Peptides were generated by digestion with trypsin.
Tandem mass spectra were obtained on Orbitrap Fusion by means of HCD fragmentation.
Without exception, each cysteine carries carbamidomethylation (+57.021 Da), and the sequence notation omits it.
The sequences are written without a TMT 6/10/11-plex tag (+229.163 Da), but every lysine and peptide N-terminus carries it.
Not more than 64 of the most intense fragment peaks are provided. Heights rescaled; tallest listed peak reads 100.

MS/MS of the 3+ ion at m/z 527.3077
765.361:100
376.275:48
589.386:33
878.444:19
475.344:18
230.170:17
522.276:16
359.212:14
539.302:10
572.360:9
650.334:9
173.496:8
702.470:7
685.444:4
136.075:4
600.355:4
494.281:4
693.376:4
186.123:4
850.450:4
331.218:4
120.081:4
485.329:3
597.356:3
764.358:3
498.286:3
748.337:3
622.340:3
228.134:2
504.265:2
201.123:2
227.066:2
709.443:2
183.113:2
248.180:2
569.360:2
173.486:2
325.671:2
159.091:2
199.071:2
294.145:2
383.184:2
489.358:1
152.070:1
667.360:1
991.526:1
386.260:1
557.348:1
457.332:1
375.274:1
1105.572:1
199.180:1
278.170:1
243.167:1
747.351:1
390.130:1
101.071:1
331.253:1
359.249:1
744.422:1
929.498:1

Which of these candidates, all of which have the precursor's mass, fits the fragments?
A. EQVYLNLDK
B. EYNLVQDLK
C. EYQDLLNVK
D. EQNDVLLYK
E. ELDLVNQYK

It's C: EYQDLLNVK. Matches (b and y ions) = 2 for A, 4 for B, 11 for C, 2 for D and 2 for E.

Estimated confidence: confident, 99%
Labelled peaks: b4 (765.36), y1 (376.28), y3 (589.39), b5 (878.44), y2 (475.34), intact tag (230.17), b2 (522.28), b1 (359.21), y3-NH3 (572.36), b3 (650.33), y4 (702.47), y4-NH3 (685.44), immonium Y (136.08), a2 (494.28), a5 (850.45), a1 (331.22), b4-NH3 (748.34), a3 (622.34), internal-LN (228.13), b2-H2O (504.27), b6 (991.53), y2-H2O (457.33), b7 (1105.57), b4-H2O (747.35), immonium Q (101.07), y1-NH3 (359.25)
Probably mixed in: GPNVFQGYLK (3+), giving y2 (489.36), b3 (498.29), b4 (597.36), y4 (709.44), b5 (744.42), b7 (929.50)